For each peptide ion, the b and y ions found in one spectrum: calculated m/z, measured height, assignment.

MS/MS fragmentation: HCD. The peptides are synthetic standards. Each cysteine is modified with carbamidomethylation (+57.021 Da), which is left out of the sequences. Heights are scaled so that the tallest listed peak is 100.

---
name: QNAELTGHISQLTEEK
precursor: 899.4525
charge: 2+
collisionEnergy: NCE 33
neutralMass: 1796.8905
masses: [147.113, 243.109, 276.155, 314.146, 405.198, 443.188, 506.246, 834.420, 835.423, 947.504, 1084.563, 1141.585, 1242.632, 1355.717, 1484.759]
heights: [25, 23, 19, 10, 13, 11, 33, 46, 100, 29, 22, 44, 28, 10, 8]
ion: ["y(1)", "b(2)", "y(2)", "b(3)", "y(3)", "b(4)", "y(4)", "y(7)", "y(15)^2+", "y(8)", "y(9)", "y(10)", "y(11)", "y(12)", "y(13)"]

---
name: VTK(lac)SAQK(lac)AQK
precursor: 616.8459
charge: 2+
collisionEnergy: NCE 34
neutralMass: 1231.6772
masses: [147.113, 201.123, 275.171, 346.208, 401.239, 488.271, 516.788, 546.325, 567.312, 674.383, 687.367, 745.420, 832.452, 887.483, 1032.568, 1133.616]
heights: [15, 15, 7, 18, 4, 2, 12, 19, 7, 14, 6, 30, 100, 1, 39, 7]
ion: ["y(1)", "b(2)", "y(2)", "y(3)", "b(3)", "b(4)", "y(8)^2+", "y(4)", "y(9)^2+", "y(5)", "b(6)", "y(6)", "y(7)", "b(7)", "y(8)", "y(9)"]

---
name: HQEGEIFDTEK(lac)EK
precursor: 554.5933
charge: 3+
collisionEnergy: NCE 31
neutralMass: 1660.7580
masses: [147.113, 198.087, 226.598, 266.125, 276.155, 291.119, 353.685, 421.196, 452.189, 476.271, 478.709, 484.732, 529.233, 581.231, 605.314, 634.306, 694.315, 706.362, 758.334, 821.389, 841.384, 956.411, 968.457, 1057.458, 1081.541]
heights: [80, 8, 1, 32, 16, 1, 5, 2, 12, 22, 1, 1, 2, 100, 21, 5, 74, 41, 2, 53, 5, 4, 30, 1, 1]
ion: ["y(1)", "b(3)^2+", "b(4)^2+", "b(2)", "y(2)", "b(5)^2+", "y(5)^2+", "b(7)^2+", "b(4)", "y(3)", "b(8)^2+", "y(7)^2+", "b(9)^2+", "b(5)", "y(4)", "y(10)^2+", "b(6)", "y(5)", "b(12)^2+", "y(6)", "b(7)", "b(8)", "y(7)", "b(9)", "y(8)"]

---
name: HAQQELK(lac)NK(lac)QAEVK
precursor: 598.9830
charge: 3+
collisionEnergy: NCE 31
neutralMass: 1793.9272
masses: [147.113, 209.103, 233.114, 246.181, 287.663, 297.635, 337.162, 375.224, 444.743, 446.261, 465.220, 544.801, 574.320, 594.263, 601.343, 611.315, 707.347, 774.436, 775.384, 793.923, 824.918, 888.479, 907.463, 1021.506, 1088.595, 1201.679]
heights: [100, 16, 8, 49, 1, 14, 25, 13, 1, 54, 40, 7, 37, 65, 2, 38, 49, 21, 2, 3, 4, 71, 26, 11, 31, 5]
ion: ["y(1)", "b(2)", "b(4)^2+", "y(2)", "y(5)^2+", "b(5)^2+", "b(3)", "y(3)", "y(7)^2+", "y(4)", "b(4)", "y(8)^2+", "y(5)", "b(5)", "y(9)^2+", "b(9)^2+", "b(6)", "y(6)", "b(12)^2+", "y(12)^2+", "b(13)^2+", "y(7)", "b(7)", "b(8)", "y(8)", "y(9)"]

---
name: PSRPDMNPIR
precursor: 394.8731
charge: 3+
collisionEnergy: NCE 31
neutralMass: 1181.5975
masses: [171.100, 175.119, 193.132, 219.627, 250.153, 277.140, 288.203, 315.673, 341.193, 342.660, 373.187, 385.256, 399.682, 421.713, 499.299, 499.764, 504.750, 543.280, 553.273, 630.339, 684.313, 745.366, 798.356, 842.419]
heights: [4, 45, 25, 1, 1, 65, 13, 1, 7, 9, 1, 79, 17, 1, 12, 8, 1, 100, 37, 11, 27, 2, 8, 6]
ion: ["b(3)^2+", "y(1)", "y(3)^2+", "b(4)^2+", "y(4)^2+", "b(5)^2+", "y(2)", "y(5)^2+", "b(3)", "b(6)^2+", "y(6)^2+", "y(3)", "b(7)^2+", "y(7)^2+", "y(4)", "y(8)^2+", "b(9)^2+", "y(9)^2+", "b(5)", "y(5)", "b(6)", "y(6)", "b(7)", "y(7)"]